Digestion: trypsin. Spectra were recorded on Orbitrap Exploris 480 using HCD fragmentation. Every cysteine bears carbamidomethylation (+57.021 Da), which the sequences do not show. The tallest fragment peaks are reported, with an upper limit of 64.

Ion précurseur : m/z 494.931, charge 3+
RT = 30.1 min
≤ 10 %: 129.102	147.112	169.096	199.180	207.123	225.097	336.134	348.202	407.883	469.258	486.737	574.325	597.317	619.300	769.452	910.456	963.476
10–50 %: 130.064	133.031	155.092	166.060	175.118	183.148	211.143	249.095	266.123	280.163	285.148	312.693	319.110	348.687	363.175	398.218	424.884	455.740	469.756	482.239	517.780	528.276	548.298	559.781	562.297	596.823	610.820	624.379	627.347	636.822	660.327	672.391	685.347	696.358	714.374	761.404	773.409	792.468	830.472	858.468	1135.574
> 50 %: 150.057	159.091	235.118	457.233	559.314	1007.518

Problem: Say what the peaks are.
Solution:
* 150.057 = y(1)
* 159.091 = imm(W)
* 183.148 = a(2)
* 211.143 = b(2)
* 336.134 = y(2)
* 348.202 = b(3)
* 363.175 = int PHQ
* 424.884 = y(10) 3+
* 455.740 = y(7) 2+
* 457.233 = y(11) 3+
* 559.781 = y(9)-NH3 2+
* 574.325 = b(10) 2+
* 636.822 = y(10) 2+
* 660.327 = y(5)
* 672.391 = int PHLRPA
* 685.347 = y(11) 2+
* 773.409 = y(6)
* 910.456 = y(7)
* 1007.518 = y(8)
* 1135.574 = y(9)

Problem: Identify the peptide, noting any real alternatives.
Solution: LPHQPHLRPAWM
Confidence in the match: 99%